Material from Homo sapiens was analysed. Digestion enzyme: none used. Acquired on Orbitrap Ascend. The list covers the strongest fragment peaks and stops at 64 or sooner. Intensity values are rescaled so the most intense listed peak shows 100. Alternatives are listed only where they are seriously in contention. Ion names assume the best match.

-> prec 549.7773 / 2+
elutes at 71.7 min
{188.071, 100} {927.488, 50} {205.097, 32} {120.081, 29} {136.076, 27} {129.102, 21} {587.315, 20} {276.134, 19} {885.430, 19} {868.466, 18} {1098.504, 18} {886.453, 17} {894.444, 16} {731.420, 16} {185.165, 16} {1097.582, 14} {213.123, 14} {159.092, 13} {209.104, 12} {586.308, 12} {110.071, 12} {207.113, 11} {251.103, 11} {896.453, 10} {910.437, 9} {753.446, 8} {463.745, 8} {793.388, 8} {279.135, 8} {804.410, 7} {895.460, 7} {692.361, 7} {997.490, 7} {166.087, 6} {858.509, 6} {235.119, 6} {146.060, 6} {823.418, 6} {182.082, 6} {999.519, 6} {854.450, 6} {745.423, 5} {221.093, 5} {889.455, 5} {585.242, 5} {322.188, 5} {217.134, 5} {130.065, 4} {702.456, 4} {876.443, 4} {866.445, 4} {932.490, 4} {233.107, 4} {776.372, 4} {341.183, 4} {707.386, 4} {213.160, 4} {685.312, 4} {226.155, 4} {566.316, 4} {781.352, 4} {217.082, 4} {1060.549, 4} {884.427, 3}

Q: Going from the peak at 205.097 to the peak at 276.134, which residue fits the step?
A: Peak-to-peak difference 71.037; matches alanine (A), residue mass 71.037.

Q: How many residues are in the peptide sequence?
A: The peptide has 9 residues.

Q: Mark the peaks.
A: 136.076 -> immonium Y, 159.092 -> immonium W, 205.097 -> y1, 276.134 -> y2, 823.418 -> b7, 876.443 -> b8-H2O, 894.444 -> b8, 896.453 -> y7, 997.490 -> y8

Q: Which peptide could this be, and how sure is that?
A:
1. TTKYLSEAW (98%)

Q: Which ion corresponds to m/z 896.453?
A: Assignment for m/z 896.453: y7, i.e. the last 7 residues (KYLSEAW), charge 1+.